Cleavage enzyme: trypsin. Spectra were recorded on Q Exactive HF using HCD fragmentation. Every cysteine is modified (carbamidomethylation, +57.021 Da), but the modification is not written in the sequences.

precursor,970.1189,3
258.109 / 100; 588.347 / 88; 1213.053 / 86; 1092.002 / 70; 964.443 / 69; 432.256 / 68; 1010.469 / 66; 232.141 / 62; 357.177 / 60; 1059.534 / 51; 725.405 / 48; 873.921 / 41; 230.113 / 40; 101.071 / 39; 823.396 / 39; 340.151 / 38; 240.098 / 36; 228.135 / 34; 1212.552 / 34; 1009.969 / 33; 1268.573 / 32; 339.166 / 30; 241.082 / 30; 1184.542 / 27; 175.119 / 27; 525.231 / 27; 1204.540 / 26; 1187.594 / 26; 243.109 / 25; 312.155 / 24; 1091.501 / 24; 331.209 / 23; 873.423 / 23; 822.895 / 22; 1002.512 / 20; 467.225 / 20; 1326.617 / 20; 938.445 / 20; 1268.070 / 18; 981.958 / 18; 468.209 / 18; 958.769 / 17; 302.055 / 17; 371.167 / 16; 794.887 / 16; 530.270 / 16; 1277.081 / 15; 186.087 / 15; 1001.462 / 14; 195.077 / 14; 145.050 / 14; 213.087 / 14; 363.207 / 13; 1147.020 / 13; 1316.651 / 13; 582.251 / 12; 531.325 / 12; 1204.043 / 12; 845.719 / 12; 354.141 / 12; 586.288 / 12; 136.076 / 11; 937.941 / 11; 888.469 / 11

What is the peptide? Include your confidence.
QEVQGGQYGSETGGSQQQGGGYHGVTVGR (0.99)

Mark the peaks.
101.071 is a1; 136.076 is Y immonium; 175.119 is y1; 186.087 is internal QG; 228.135 is internal VQ; 230.113 is a2; 232.141 is y2; 240.098 is b2-H2O; 241.082 is b2-NH3; 243.109 is internal QGG; 258.109 is b2; 331.209 is y3; 339.166 is b3-H2O; 340.151 is b3-NH3; 357.177 is b3; 363.207 is y7^2+; 371.167 is internal QGGQ; 432.256 is y4; 467.225 is b4-H2O; 468.209 is b4-NH3; 525.231 is b5-NH3; 530.270 is y11^2+; 531.325 is y5; 582.251 is b6-NH3; 588.347 is y6; 725.405 is y7; 822.895 is y17^2+; 823.396 is y17^2+ iso1; 873.423 is y18^2+; 873.921 is y18^2+ iso1; 888.469 is y8; 937.941 is y19^2+; 938.445 is y19^2+ iso1; 964.443 is precursor-NH3^3+; 1001.462 is y21-NH3^2+; 1002.512 is y10; 1009.969 is y21^2+; 1010.469 is y21^2+ iso1; 1059.534 is y11; 1091.501 is y22^2+; 1147.020 is y23-NH3^2+; 1187.594 is y12; 1204.043 is y25-NH3^2+; 1204.540 is y25-NH3^2+ iso1; 1212.552 is y25^2+; 1213.053 is y25^2+ iso1; 1268.070 is y26-NH3^2+; 1268.573 is y26-NH3^2+ iso1

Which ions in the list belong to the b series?
b2 and b3.

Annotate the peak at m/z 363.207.
The m/z 363.207 peak is y7^2+, meaning the last 7 residues (HGVTVGR), charge 2+.

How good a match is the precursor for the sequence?
The m/z should be 970.1117 in theory, so the error is +7.5 ppm.